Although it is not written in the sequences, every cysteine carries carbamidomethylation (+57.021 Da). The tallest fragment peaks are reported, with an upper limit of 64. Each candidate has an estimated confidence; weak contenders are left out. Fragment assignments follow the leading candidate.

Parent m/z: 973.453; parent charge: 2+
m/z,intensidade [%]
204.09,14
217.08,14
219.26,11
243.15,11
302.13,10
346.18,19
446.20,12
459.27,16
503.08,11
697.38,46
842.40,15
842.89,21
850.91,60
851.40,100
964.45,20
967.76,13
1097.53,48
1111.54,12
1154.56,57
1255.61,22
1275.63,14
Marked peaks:
y3 +GNR 346.18
y4 +L 459.27
y6 +HT 697.38
y10 1097.53
y11 +G 1154.56
y12 +T 1255.61
y16++ 850.91
y16-NH3++ 842.40
p-H2O++ 964.45
internal PSFN 446.20
y16++ 13C 851.40
Peptide: GSTPSFNTGPTSDHTLGNR
Est. probability: 90%
PTMs: none; Molecular formula: C80H124N26O31; Matched intensity: 76%; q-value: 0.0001; Protein: MAM domain-containing protein (TRIADDRAFT_59473, B3S5T9); Precursor neutral mass: 1944.891 Da; Residues whose order the peaks leave open: G1-T3, P4-N7, P10-D13, H14-T15, G17-R19

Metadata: The biological material was derived from Trichoplax sp. H2. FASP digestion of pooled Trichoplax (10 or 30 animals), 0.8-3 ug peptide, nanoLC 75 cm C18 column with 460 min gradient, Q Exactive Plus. Recorded for this sample: material: whole animals. The proteins had been digested by trypsin. Fragmentation: HCD.